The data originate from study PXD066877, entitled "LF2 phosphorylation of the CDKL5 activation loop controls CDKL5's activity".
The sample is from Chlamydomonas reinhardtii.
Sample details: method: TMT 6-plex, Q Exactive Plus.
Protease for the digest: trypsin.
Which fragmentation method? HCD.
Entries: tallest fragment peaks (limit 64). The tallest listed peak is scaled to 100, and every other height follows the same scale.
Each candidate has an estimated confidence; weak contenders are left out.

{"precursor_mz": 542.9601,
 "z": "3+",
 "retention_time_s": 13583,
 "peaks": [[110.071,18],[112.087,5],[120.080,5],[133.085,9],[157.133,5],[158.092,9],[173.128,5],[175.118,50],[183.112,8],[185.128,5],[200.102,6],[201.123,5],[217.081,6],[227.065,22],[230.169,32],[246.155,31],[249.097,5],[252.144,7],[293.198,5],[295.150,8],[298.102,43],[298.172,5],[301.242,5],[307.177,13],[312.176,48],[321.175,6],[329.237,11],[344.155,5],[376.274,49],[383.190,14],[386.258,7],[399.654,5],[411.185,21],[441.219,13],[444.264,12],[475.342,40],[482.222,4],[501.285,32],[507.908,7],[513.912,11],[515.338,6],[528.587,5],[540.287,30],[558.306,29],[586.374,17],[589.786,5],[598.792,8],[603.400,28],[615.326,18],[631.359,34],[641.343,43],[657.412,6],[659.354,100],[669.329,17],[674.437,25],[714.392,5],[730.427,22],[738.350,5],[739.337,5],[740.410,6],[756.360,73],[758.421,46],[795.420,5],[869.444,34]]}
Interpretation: (tmt)-VGDGTVLSEVEHR, probability 0.99
Mass error: +0.5 ppm
Explained intensity: 60%
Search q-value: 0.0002
Source protein: Uncharacterized protein (CHLRE_10g423600v5, A0A2K3D9D5)
Taxon: Chlamydomonas reinhardtii
Observed mass: 1625.858 Da
Order not fixed by the main ion series: none
Fragment assignments:
110.071 imm(H)
112.087 imm(R-NH3)
158.092 y1-NH3+
173.128 internal TV-CO
175.118 y1+
183.112 internal TV-H2O
201.123 internal TV
217.081 internal SE
230.169 cleaved tag
295.150 y2-NH3+
301.242 a1+
312.176 y2+
329.237 b1+
386.258 b2+
441.219 y3+
501.285 b3+
540.287 y4+
558.306 b4+
631.359 a5+
641.343 b5-H2O+
659.354 b5+
669.329 y5+
730.427 a6+
738.350 y6-H2O+
739.337 y6-NH3+
740.410 b6-H2O+
756.360 y6+
758.421 b6+
869.444 y7+